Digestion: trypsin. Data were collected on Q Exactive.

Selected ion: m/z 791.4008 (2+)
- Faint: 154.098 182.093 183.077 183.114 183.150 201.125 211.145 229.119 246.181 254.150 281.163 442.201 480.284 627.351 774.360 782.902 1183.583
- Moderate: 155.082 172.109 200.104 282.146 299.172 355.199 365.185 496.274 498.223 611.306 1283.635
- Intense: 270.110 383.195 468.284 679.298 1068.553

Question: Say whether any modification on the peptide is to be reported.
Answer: None.

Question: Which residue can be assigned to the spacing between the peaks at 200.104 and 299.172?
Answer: Difference 99.068, in line with valine (V) (residue mass 99.068).

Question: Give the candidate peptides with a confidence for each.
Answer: QAVTNPENTFYAVK
Reliability: firm
Other possibilities: none close

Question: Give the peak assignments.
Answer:
172.11	a2
182.09	b2-H2O
183.08	b2-NH3
183.11	VT-H2O internal
200.10	b2
201.13	VT internal
246.18	y2
281.16	b3-H2O
282.15	b3-NH3
299.17	b3
383.20	b4-NH3
480.28	y4
611.31	b6
627.35	y5
1068.55	y9
1283.64	y11

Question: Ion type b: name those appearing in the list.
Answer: b2, b3 and b6.

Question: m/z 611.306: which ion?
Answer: Ion b6 is the peak at m/z 611.306: the first 6 residues (QAVTNP), charge 1+.

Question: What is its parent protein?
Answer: Chaperone, heat shock protein 70 (dnaK, B5YMV8, Thalassiosira pseudonana), residues 94 to 107.